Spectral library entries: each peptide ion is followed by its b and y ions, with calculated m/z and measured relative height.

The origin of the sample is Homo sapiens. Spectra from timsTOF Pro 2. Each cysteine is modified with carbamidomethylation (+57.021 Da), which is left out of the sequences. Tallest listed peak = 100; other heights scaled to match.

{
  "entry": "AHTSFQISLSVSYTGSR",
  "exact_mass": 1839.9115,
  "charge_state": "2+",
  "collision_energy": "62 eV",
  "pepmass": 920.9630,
  "mz": [544.251,670.315,672.310,769.384,785.394,856.416,969.500,1056.532,1072.542,1169.616,1444.743],
  "intensity": [42,46,52,52,33,48,32,100,23,57,26],
  "annotation": ["b5","y6","b6","y7","b7","y8","y9","y10","b10","y11","y13"]
}

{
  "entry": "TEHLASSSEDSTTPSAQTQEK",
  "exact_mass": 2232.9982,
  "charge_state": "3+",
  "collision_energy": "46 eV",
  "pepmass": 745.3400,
  "mz": [633.320,639.310,704.357,791.389,813.374,888.442,942.416,989.490,1057.443,1090.537,1144.475,1177.570,1346.571],
  "intensity": [62,67,64,69,18,100,21,24,50,90,51,27,52],
  "annotation": ["y5","b6","y6","y7","b8","y8","b9","y9","b10","y10","b11","y11","b13"]
}

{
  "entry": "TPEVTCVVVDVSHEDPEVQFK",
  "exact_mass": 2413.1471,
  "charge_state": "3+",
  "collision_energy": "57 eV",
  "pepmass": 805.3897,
  "mz": [328.150,427.219,521.308,564.770,650.351,657.820,688.297,747.404,764.868,787.365,814.402,834.383,862.430,886.434,985.502,991.473,1100.529,1108.531,1199.598,1314.632],
  "intensity": [94,64,79,99,48,55,72,100,71,58,39,59,49,46,34,60,21,21,47,46],
  "annotation": ["b3","b4","y4","y9^2","y5","y11^2","b6","y6","y13^2","b7","y14^2","b15^2","y7","b8","b9","y8","b10","y19^2","b11","y11"]
}

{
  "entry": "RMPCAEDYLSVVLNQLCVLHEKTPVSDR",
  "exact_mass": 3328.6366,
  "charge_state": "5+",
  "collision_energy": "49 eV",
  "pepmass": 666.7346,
  "mz": [545.232,573.299,591.317,616.269,720.867,745.312,777.409,802.442,860.339,931.484,1068.543,1264.608,1293.173,1328.656,1553.810],
  "intensity": [62,67,100,55,71,14,97,31,47,57,38,52,59,20,22],
  "annotation": ["b4","y5","y10^2","b5","y12^2","b6","y13^2","y7","b7","y8","y9","b21^2","y22^2","b22^2","y13"]
}

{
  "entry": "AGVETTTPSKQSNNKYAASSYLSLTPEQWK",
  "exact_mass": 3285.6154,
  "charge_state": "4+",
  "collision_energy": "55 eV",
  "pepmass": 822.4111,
  "mz": [1093.522,1300.646,1301.633,1351.689,1364.682],
  "intensity": [27,49,49,51,100],
  "annotation": ["b21^2","b25^2","b13","y11","y24^2"]
}